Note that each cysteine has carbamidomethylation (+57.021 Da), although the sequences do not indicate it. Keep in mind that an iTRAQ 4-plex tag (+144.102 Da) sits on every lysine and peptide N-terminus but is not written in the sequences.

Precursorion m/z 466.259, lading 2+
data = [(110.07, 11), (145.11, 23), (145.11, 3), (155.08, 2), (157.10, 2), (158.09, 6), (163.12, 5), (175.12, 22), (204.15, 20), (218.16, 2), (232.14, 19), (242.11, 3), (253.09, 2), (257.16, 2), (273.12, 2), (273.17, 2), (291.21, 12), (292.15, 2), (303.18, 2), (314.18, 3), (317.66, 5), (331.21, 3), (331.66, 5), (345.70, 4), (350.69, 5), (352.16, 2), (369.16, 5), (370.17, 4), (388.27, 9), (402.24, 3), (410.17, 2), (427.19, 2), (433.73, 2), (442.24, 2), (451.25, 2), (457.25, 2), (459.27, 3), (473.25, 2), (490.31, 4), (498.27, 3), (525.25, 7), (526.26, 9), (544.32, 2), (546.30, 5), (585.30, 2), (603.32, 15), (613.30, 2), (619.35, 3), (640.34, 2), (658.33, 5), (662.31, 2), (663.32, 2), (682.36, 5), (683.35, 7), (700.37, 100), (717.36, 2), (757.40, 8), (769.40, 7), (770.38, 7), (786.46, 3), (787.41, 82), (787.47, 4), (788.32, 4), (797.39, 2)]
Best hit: SPGSQGVR [99%]
Formula: C35[13C]3H66N13[15N]O13 | Intensity explained: 56% | Bonds covered: 7 of 7 | Order taken from the database: none
Peak assignments:
145.11 cleaved tag
155.08 int(PG)
157.10 int(GV)
158.09 y1-NH3
175.12 y1
204.15 a1
232.14 b1
242.11 int(PGS)
257.16 y2-NH3
273.12 int(GSQ)
314.18 y3-NH3
331.21 y3
350.69 y7^2+
370.17 int(PGSQ)
427.19 int(PGSQG)
442.24 y4-NH3
457.25 precursor-H2O^2+
459.27 y4
473.25 b4
526.26 int(PGSQGV)
546.30 y5
603.32 y6
658.33 b6
682.36 y7-H2O
683.35 y7-NH3
700.37 y7
757.40 b7

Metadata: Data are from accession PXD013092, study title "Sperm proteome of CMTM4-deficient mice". Taxonomy: Mus musculus. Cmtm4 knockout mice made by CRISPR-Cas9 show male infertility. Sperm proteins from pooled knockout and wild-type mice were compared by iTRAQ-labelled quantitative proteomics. Conditions of this sample: material: sperm; itraq mix: Cmtm4 knockout and wild type. Proteolysis: trypsin. Instrument for these spectra: Q Exactive.